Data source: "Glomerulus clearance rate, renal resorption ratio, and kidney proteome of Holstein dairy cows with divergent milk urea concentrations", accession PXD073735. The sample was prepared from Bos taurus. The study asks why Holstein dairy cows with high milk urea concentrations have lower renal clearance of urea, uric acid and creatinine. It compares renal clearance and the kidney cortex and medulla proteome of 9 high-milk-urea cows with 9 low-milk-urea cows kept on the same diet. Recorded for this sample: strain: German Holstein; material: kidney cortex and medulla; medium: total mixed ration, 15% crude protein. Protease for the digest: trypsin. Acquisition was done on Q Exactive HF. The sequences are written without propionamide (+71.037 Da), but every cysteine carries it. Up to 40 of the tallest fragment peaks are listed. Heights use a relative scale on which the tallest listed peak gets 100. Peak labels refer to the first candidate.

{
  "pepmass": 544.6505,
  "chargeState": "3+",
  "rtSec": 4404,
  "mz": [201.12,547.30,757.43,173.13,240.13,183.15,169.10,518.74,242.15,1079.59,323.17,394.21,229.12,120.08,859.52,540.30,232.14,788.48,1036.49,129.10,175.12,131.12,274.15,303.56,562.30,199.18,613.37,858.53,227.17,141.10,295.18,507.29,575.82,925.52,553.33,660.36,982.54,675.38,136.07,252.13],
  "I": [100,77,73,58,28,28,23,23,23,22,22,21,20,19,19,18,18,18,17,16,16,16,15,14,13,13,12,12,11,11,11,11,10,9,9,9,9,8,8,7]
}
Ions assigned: y1 175.12; y4 547.30; y4^2 274.15; y6 757.43; y8 925.52; y9 982.54; y10 1079.59; y10^2 540.30; y11^2 575.82; b2 201.12; b6 553.33; a2 173.13; int. PA-CO 141.10; int. PA 169.10; int. IL-CO 199.18; int. IL 227.17; int. PAA 240.13; int. PGP 252.13; int. APGP 323.17; int. PAAPG 394.21; imm F 120.08
Proposed peptide: SILPAAPGPAPIPFQR
How sure: strong
Mods: none; Elemental formula: C77H122N20O19; Explained intensity: 66%; Bonds covered: 8 of 15; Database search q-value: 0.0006; Protein: Epidermal growth factor receptor kinase substrate 8-like protein 2 (EPS8L2, G5E5T1); Protein positions: 335-350